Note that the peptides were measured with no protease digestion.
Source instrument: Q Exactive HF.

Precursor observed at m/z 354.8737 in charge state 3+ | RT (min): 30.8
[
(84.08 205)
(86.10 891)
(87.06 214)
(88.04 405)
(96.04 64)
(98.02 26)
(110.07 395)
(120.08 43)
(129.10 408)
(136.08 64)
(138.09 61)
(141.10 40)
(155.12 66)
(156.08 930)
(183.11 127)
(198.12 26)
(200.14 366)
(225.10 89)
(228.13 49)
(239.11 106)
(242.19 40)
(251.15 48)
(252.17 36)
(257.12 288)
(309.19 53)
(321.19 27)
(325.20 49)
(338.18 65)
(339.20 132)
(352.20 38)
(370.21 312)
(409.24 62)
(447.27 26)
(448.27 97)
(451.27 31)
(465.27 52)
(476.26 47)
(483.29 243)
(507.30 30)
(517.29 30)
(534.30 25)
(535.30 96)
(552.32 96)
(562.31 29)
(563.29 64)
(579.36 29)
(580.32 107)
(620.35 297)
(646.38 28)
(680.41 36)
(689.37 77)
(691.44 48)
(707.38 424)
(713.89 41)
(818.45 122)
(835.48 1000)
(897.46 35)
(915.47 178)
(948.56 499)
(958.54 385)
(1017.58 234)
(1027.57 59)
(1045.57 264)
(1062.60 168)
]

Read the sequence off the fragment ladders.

For the precursor at m/z 354.8737 in charge state 3+, the neutral mass is 1061.599 Da.

Take water plus a proton (19.018) as the start and read the y series from the C-terminus:
y1 156.08: +137.06 = H
y2 257.12: +101.04 = T
y3 370.21: +113.09 = L/I
y4 483.29: +113.08 = L/I
y5 620.35: +137.06 = H
y6 707.38: +87.03 = S
y7 835.48: +128.10 = K
y8 948.56: +113.08 = L/I
Step from the final y ion to the whole peptide (MH+): 114.05 = N

b ladder (N-terminus first), start = proton (1.007):
b2 228.13: +227.12 = possibly A + R, or L/I + N, or Q + V (order not shown)
b? 580.32: +352.19 = an open gap

So the match is NLKSHILTH, and its mass works out to 1061.598 Da. The masses do not tell L from I, so that choice is not read from the ladders.

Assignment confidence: 0.99
Peak identities: 835.48 y7; 156.08 y1; 86.10 imm L/I; 948.56 y8; 707.38 y6; 110.07 imm H; 200.14 a2; 370.21 y3; 620.35 y5; 257.12 y2; 483.29 y4; 87.06 a1; 84.08 imm K-NH3; 1062.60 precursor; 339.20 b3-NH3; 818.45 y7-NH3; 580.32 b5; 239.11 y2-H2O; 552.32 a5; 225.10 int SH; 689.37 y6-H2O; 338.18 int SHI; 563.29 b5-NH3; 409.24 y7-H2O^2+; 228.13 b2; 251.15 int HI; 242.19 int LK; 352.20 y3-H2O; 451.27 int SHIL; 562.31 b5-H2O